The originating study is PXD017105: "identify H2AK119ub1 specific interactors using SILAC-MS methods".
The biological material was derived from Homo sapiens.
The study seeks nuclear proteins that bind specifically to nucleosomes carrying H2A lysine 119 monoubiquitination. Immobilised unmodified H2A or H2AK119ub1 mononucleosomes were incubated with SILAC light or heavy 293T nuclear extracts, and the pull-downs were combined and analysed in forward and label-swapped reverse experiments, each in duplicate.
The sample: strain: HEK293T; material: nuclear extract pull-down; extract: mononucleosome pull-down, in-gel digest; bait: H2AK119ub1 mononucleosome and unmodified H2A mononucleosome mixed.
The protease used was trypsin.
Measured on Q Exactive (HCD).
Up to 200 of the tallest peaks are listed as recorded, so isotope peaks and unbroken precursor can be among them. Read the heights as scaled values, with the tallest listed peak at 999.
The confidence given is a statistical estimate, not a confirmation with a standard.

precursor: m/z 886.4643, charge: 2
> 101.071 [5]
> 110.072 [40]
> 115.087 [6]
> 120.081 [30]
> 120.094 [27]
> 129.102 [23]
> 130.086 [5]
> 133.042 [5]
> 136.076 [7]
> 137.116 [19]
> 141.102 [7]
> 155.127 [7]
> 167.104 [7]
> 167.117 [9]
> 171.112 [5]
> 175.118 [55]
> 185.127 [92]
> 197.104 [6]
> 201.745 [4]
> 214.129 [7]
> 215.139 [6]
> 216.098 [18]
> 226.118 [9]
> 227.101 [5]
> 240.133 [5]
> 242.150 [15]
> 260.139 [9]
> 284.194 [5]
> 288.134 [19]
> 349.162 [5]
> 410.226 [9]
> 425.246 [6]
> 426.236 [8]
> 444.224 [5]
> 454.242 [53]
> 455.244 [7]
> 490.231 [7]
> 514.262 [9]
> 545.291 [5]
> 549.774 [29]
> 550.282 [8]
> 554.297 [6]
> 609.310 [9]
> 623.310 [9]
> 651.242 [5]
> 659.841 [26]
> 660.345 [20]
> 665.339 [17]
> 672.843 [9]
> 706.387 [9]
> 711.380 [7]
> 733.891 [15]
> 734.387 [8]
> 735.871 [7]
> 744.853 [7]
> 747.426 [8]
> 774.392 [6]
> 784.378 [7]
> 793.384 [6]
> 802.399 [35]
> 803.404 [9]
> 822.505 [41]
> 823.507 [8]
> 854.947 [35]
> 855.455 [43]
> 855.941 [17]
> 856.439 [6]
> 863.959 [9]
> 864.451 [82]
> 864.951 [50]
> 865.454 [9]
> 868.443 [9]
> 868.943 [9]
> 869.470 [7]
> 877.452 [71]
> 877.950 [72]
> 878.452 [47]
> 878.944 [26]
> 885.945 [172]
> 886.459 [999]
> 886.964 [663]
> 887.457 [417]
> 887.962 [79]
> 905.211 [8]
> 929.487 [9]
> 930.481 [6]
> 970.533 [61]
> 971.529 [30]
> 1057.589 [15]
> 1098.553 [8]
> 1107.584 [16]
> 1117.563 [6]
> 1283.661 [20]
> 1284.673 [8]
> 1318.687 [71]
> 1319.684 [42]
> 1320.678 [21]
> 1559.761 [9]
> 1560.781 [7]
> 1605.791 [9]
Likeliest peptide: TWR(+10)PNHPQAFVGSVR(+10) (99%)
Molecular formula: C67[13C]12H118N18[15N]8O20 | Theoretical neutral mass: 1770.9181 Da | Cleavages seen: 10 of 14 | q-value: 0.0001 | Taxon: Homo sapiens | Measured neutral mass: 1770.914 Da | Residues the ladder does not order: T1-W2, P4-N5, P7-Q8, G12-S13
Marked peaks:
101.071	Imm-Q
110.072	Imm-H
120.081	Imm-F
167.117	y1-H2O
185.127	y1
226.118	int(PQ)
260.139	a2
284.194	y2
288.134	b2
349.162	int(PNH)
444.224	int(PQAF)
454.242	b3
455.244	b3 iso1
514.262	b8^2+
545.291	y10-H2O^2+
549.774	b9^2+
554.297	y10^2+
623.310	b10^2+
659.841	y12^2+
660.345	y12^2+ iso1
665.339	b5
672.843	b11^2+
733.891	y13-H2O^2+
734.387	y13-H2O^2+ iso1
735.871	b13-H2O^2+
784.378	b6-H2O
802.399	b6
803.404	b6 iso1
855.455	y8-H2O
877.452	prec-H2O^2+
877.950	prec-H2O^2+ iso1
878.452	prec-H2O^2+ iso2
886.459	prec^2+
886.964	prec^2+ iso1
970.533	y9
971.529	y9 iso1
1098.553	b9
1107.584	y10
1318.687	y12
1319.684	y12 iso1
1320.678	y12 iso2